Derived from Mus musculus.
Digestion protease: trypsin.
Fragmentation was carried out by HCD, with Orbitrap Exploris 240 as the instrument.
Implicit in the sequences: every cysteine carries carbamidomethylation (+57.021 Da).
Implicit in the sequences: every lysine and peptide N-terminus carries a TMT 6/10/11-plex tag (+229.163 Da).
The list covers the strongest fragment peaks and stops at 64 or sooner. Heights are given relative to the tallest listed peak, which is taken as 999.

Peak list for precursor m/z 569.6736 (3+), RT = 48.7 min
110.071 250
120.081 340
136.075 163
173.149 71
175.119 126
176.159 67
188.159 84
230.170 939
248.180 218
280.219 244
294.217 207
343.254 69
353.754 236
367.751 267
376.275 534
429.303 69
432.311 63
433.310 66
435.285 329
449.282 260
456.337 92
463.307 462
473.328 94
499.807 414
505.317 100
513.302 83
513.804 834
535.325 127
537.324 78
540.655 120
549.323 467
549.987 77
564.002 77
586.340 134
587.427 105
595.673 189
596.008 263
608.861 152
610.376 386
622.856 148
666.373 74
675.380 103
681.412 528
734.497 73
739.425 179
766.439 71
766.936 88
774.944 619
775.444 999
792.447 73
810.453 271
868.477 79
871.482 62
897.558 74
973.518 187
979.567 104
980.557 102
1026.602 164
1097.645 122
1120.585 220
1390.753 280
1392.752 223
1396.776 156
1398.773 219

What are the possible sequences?
1. KFYEAFSK - 0.99

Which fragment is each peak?
376.275 y1; 463.307 y2; 610.376 y3; 681.412 y4; 810.453 y5; 973.518 y6; 1120.585 y7; 587.427 b1; 294.217 b1(2+); 734.497 b2; 367.751 b2(2+); 897.558 b3; 449.282 b3(2+); 1026.602 b4; 513.804 b4(2+); 1097.645 b5; 549.323 b5(2+); 622.856 b6(2+); 666.373 b7(2+); 792.447 y5-H2O; 564.002 precursor-NH3(3+); 120.081 imm. F; 136.075 imm. Y; 230.170 tag ion

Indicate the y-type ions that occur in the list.
y1, y2, y3, y4, y5, y6 and y7.

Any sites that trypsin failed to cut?
No cut occurred after K1, so the count is 1.

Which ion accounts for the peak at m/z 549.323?
That peak, m/z 549.323, is b5(2+): the first 5 residues (KFYEA), charge 2+.